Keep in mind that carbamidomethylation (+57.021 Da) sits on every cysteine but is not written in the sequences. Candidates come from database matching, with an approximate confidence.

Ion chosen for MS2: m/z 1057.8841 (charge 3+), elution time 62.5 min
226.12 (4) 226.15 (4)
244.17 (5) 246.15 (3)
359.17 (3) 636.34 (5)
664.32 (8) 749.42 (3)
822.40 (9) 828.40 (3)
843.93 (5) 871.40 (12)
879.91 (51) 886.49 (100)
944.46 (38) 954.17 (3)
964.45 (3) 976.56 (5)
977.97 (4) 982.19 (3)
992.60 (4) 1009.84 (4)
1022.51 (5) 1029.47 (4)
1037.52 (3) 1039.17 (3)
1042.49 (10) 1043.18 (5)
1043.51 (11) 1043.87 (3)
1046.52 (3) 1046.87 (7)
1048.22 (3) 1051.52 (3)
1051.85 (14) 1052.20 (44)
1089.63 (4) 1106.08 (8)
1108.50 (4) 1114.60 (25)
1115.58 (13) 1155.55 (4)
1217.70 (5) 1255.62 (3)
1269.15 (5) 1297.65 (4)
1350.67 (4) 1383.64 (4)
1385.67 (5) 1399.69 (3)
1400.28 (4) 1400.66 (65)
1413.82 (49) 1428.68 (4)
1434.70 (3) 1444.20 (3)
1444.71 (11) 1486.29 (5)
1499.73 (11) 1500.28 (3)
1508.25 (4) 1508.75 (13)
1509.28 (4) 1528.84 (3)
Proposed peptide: RKFFYSDQNVDSRDPVQLNLLYVQAR, 99%
Modified residues: none | Molecular formula: C142H219N41O42 | Calculated mass: 3170.6261 Da | Precursor error: +1.4 ppm | Share of listed intensity explained: 71% | Cleavages seen: 14 of 25 | Residues whose order the peaks leave open: F3-D7, Q8-D11, S12-R13, P15-V16, Y22-V23, A25-R26
Fragment assignments: 246.15: y2 | 636.34: y5 | 749.42: y6 | 976.56: y8 | 1089.63: y9 | 1217.70: y10 | 1413.82: y12 | 1528.84: y13 | 886.49: y15²⁺ | 1114.60: y19²⁺ | 1444.20: y24²⁺ | 1508.25: y25²⁺ | 944.46: b7 | 1400.66: b11 | 822.40: b13²⁺ | 879.91: b14²⁺ | 977.97: b16²⁺ | 1155.55: b19²⁺ | 1399.69: b23²⁺ | 1106.08: y19-NH3²⁺ | 1499.73: y25-NH3²⁺ | 1383.64: b11-NH3 | 871.40: b14-NH3²⁺ | 1052.20: precursor-NH3³⁺ | 359.17: internal-DSR | 1508.75: y25²⁺ 13C

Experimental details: This one is from Homo sapiens. Sample details: clinical group: rheumatoid arthritis; material: CD14+ monocytes; method: LC-MS/MS Q Exactive. The proteins had been digested by trypsin. The fragments were produced by HCD.